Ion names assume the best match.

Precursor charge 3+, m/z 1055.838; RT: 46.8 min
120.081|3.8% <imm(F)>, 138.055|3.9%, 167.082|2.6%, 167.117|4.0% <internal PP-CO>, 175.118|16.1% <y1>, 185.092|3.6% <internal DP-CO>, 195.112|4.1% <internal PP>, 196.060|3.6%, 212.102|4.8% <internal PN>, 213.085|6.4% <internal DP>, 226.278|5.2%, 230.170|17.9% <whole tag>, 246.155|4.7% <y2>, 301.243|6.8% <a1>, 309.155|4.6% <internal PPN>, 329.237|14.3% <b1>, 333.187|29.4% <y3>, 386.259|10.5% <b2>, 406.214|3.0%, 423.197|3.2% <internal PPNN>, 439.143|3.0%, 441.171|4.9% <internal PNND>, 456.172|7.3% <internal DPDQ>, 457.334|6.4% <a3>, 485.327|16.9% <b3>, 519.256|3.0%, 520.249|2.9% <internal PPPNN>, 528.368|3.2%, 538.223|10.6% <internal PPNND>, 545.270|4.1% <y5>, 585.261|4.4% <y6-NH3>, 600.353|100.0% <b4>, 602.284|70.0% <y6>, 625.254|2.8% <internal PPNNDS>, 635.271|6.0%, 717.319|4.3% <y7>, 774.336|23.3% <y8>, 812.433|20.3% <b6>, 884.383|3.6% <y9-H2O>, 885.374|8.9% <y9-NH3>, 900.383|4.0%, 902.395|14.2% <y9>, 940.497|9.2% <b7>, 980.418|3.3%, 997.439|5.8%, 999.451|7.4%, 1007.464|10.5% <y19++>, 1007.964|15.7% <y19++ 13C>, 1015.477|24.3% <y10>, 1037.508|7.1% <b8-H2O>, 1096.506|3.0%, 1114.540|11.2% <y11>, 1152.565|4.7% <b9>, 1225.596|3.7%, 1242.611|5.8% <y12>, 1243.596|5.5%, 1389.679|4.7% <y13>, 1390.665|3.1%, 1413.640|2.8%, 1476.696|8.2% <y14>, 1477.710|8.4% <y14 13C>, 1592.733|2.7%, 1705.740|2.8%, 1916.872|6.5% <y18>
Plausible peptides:
#1 [+229.1629]-VGVDPDQDPPPNNDSFQVLQGDGPDSAR (99%)
Modifications: a TMT 6/10/11-plex tag on the N-terminus
Elemental formula: C131[13C]4H206N37[15N]O50
Explained intensity: 88%
Bond coverage: 21 of 27
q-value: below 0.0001
Taxon: Homo sapiens
Stretches of unproven order: P5-D6, D8-P9, P11-D14, P24-D25

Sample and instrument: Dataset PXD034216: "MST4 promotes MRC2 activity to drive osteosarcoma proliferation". The material is from Homo sapiens. Proteins were cut into peptides with trypsin. Tandem mass spectra were obtained on Orbitrap Fusion by means of HCD fragmentation.